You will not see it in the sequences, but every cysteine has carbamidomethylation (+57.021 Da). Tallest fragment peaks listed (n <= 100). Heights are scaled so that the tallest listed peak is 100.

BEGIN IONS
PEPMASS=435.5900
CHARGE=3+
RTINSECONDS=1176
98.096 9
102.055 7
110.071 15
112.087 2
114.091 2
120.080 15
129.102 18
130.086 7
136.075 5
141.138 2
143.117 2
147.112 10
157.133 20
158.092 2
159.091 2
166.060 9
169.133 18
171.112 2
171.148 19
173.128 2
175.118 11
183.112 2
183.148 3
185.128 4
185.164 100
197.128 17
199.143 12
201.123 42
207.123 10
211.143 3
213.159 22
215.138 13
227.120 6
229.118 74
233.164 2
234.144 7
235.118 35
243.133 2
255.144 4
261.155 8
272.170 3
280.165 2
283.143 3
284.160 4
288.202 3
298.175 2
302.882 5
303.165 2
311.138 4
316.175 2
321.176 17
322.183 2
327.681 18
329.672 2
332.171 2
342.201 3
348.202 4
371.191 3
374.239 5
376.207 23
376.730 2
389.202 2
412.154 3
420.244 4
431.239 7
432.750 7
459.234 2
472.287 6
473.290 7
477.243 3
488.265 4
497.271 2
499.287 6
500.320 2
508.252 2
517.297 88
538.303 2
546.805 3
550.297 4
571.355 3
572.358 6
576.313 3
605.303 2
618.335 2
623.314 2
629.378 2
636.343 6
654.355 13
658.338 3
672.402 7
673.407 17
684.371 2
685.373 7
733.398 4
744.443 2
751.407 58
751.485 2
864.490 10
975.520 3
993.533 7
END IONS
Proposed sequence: LVVELPHPVSSK
Confidence in the match: secure
Chemical formula: C60H101N15O17
Precursor mass error: -1.4 ppm
Cleavages seen: 10 of 11
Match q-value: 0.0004
Protein match: Prostaglandin reductase-3 (Ptgr3, Q8BGC4)
Neutral mass: 1303.748 Da
Order taken from the database: L1-V2
Assignments: {"y1": 147.112, "y2": 234.144, "y3": 321.176, "y4": 420.244, "y5": 517.297, "y6": 654.355, "y6^2+": 327.681, "y7": 751.407, "y7^2+": 376.207, "y8": 864.490, "y8^2+": 432.750, "y9": 993.533, "y9^2+": 497.271, "y10^2+": 546.805, "b2": 213.159, "y1-H2O": 129.102, "y1-NH3": 130.086, "y3-H2O": 303.165, "y5-H2O": 499.287, "y6-H2O": 636.343, "y7-H2O": 733.398, "y9-H2O": 975.520, "y9-H2O^2+": 488.265, "a2": 185.164, "int PV-CO": 169.133, "int VV-CO": 171.148, "int LP-CO": 183.148, "int PV": 197.128, "int VV": 199.143, "int VE-CO": 201.123, "int PH-CO": 207.123, "int LP": 211.143, "int EL-CO": 215.138, "int VE": 229.118, "int PH": 235.118, "int EL": 243.133, "int PVS": 284.160, "int PHP": 332.171, "int VEL": 342.201, "int LPH": 348.202, "int PVSS": 371.191, "int PHPV": 431.239, "int ELPH": 477.243, "int PHPVSS": 605.303, "immonium E": 102.055, "immonium H": 110.071}

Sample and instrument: The sample originates from Mus musculus. Recorded for this sample: genotype: wild type; treatment: anti-MCCA antibody pull-down. Digestion enzyme: trypsin. Recorded with HCD fragmentation (instrument: Q Exactive).